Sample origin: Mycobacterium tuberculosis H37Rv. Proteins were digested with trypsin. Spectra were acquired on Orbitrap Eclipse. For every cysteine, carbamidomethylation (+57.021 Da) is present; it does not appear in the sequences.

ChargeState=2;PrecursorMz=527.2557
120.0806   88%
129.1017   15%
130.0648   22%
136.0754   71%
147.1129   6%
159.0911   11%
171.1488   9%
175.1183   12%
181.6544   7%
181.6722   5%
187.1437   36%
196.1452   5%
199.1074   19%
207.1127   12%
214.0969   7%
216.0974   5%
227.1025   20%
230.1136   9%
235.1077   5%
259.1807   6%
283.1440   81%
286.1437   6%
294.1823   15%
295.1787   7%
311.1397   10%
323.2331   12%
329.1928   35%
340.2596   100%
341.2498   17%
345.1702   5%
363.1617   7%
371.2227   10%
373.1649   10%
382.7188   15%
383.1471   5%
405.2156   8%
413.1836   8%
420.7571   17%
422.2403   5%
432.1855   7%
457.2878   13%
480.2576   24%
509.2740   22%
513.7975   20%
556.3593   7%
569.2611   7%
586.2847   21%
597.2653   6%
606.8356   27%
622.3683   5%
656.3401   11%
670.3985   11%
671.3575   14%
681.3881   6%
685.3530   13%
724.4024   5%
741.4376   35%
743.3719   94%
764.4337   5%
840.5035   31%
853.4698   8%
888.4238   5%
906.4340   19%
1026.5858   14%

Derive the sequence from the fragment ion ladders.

Since the precursor at m/z 527.2557 has charge 2+, its neutral mass is 1052.497 Da.

y ions: C-terminus first, starting mass water plus a proton (19.018):
y1 147.1129: +128.0951 = K
y2 294.1823: +147.0694 = F
y3 422.2403: +128.0580 = Q
y4 509.2740: +87.0337 = S
y5 656.3401: +147.0661 = F
y6 743.3719: +87.0318 = S
y7 906.4340: +163.0621 = Y
Final y -> MH+: 147.07 = F

Matched peptide: FYSFSQFK. Calculated mass: 1052.497 Da.

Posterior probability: 99%
Ions assigned: y1 at 147.1129; y2 at 294.1823; y3 at 422.2403; y4 at 509.2740; y5 at 656.3401; y6 at 743.3719; y7 at 906.4340; b2 at 311.1397; y1-H2O at 129.1017; y3-NH3 at 405.2156; y7-H2O at 888.4238; a2 at 283.1440; Imm-F at 120.0806; Imm-Y at 136.0754